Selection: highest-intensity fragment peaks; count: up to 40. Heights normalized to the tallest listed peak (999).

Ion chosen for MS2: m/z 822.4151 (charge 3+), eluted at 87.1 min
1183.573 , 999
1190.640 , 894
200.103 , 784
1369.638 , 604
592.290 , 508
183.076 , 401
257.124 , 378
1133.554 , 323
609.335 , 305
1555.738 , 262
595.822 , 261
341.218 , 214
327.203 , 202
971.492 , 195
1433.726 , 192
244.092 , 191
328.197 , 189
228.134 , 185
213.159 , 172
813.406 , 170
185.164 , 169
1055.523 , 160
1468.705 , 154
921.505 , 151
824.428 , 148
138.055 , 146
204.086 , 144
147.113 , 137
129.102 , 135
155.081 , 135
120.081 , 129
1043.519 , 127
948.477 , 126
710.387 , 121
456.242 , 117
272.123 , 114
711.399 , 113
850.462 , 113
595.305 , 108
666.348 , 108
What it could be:
#1 AQGVDVINLSVGEPDFNTPDHIK, 99%
Formula: C108H169N29O37
Matched intensity: 67%
Cleavages seen: 13 of 22
Peak labels:
Imm-F 120.081
y1-H2O 129.102
y1 147.113
b2-NH3 183.076
int(VI-CO) 185.164
b2 200.103
int(VI) 213.159
int(IN) 228.134
b3 257.124
int(GVD) 272.123
int(VIN) 327.203
int(INL) 341.218
y10^2+ 592.290
y5 609.335
b7-NH3 666.348
y6 710.387
y7 824.428
y17^2+ 948.477
y8 971.492
y19^2+ 1055.523
y10 1183.573
y12 1369.638
y13 1468.705
y14 1555.738

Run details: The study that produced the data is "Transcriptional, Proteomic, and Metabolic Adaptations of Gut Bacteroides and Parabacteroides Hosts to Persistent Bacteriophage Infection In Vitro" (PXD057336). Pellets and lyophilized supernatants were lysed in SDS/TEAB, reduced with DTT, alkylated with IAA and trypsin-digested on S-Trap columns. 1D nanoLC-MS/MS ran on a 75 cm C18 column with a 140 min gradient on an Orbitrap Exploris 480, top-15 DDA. Digested with trypsin. Instrument = Orbitrap Exploris 480; fragmentation = HCD.